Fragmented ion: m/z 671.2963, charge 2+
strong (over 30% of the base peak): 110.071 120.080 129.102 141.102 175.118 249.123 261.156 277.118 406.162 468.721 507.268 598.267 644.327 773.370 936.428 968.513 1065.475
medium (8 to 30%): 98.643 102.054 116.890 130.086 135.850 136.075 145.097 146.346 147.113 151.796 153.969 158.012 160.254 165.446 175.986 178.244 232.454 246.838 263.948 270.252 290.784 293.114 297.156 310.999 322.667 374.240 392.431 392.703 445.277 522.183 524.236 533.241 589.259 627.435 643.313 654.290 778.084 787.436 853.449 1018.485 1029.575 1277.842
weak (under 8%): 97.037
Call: FEEYEHGFQR (99%)
Error: -0.4 ppm
Explained intensity: 52%
Cleavages seen: 6 of 9
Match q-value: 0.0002
Measured neutral mass: 1340.578 Da
Stretches of unproven order: F1-E2, G7-Q9
Annotation:
mz,ion
102.05,imm E
110.07,imm H
120.08,imm F
136.08,imm Y
175.12,y1
249.12,a2
277.12,b2
293.11,int(EY)
322.67,y5^2
406.16,b3
468.72,y7^2
507.27,y4
524.24,y8-18^2
533.24,y8^2
644.33,y5
773.37,y6
936.43,y7
1065.48,y8

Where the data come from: Sample origin: Prevotella intermedia ATCC 25611 = DSM 20706. Recorded for this sample: strain: ATCC 25611; medium: brain-heart infusion and tryptic soy broth with hemin, vitamin K and cysteine; time: 24 h growth. The digest was prepared with trypsin. Spectra were acquired on Orbitrap Fusion Lumos.